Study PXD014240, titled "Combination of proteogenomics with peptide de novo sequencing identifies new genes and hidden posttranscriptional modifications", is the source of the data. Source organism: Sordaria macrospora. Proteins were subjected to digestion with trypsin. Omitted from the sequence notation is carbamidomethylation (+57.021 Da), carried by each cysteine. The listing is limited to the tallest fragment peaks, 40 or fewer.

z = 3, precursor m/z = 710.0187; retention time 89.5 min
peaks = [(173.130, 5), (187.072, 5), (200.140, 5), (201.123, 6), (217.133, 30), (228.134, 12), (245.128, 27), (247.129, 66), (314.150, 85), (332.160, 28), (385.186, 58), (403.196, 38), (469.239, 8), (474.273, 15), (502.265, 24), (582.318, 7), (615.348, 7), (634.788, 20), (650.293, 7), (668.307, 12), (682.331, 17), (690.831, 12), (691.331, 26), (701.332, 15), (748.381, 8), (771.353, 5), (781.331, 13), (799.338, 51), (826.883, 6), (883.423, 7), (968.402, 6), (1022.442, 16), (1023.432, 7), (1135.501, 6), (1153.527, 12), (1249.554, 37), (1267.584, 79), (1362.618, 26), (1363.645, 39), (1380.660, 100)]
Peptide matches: {"EGLSSGHMPGSINIPFSAVLD": "fairly confident, 90%"}
Elemental formula: C93H146N24O31S
Monoisotopic mass: 2127.0307 Da
Cleavages seen: 7 of 20
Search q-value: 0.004
Protein match: Rhodanese domain-containing protein (SMACR_07393, A0A8S8ZGU9)
Taxon: Sordaria macrospora
Neutral mass: 2127.034 Da
Fragment matches:
y2	247.129
y7	748.381
b2	187.072
b7	668.307
b8	799.338
b12	1153.527
b13	1267.584
b14	1380.660
b14++	690.831
b7-H2O	650.293
b8-H2O	781.331
b11-H2O	1022.442
b12-H2O	1135.501
b13-H2O	1249.554
b14-NH3	1363.645
b14-NH3++	682.331
b18-NH3++	883.423
int. LS-CO	173.130
int. IN-CO	200.140
int. LS	201.123
int. PF-CO	217.133
int. IN	228.134
int. PF	245.128
int. PFS-H2O	314.150
int. PFS	332.160
int. PFSA	403.196
int. PGSIN	469.239
int. PFSAV	502.265
int. PFSAVL	615.348